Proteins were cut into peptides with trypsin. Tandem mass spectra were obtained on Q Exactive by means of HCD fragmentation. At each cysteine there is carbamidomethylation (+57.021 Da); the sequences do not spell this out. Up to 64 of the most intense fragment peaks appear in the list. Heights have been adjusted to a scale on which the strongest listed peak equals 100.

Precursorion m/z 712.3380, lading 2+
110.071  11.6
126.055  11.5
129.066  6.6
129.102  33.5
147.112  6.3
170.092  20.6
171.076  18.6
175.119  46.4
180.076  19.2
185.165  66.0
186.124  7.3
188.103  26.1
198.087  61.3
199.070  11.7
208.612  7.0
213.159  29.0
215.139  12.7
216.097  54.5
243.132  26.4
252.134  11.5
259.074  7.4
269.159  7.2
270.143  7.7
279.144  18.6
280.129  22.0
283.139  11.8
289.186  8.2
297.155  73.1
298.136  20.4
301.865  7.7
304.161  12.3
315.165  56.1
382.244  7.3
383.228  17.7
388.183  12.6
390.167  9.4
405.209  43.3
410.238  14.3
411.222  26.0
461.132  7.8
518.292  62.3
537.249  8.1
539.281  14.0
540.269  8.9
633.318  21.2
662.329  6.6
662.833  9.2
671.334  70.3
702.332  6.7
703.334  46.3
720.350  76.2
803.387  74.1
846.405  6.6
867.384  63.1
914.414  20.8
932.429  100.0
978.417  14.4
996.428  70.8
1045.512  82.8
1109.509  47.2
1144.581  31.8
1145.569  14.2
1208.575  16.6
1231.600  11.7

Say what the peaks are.
175.119 (y1), 304.161 (y2), 405.209 (y3), 518.292 (y4), 633.318 (y5), 720.350 (y6), 867.384 (y7), 996.428 (y8), 1109.509 (y9), 1208.575 (y10), 216.097 (b2), 315.165 (b3), 388.183 (y3-NH3), 803.387 (y7-CH4SO), 932.429 (y8-CH4SO), 978.417 (y8-H2O), 1045.512 (y9-CH4SO), 1144.581 (y10-CH4SO), 198.087 (b2-H2O), 199.070 (b2-NH3), 297.155 (b3-H2O), 298.136 (b3-NH3), 410.238 (b4-H2O), 411.222 (b4-NH3), 539.281 (b5-H2O), 540.269 (b5-NH3), 188.103 (a2), 703.334 (p-H2O²⁺), 185.165 (internal VL-CO), 213.159 (internal VL), 215.139 (internal IT), 243.132 (internal LE), 390.167 (internal LEM(ox))

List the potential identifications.
QSVLEM(ox)SDITER, 99%

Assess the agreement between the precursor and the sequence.
Error in ppm: -3.2 (calculated m/z 712.3403).

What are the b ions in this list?
b2 and b3.

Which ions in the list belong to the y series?
y1, y2, y3, y4, y5, y6, y7, y8, y9 and y10.

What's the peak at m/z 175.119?
m/z 175.119 represents y1, namely the last residue (R), charge 1+.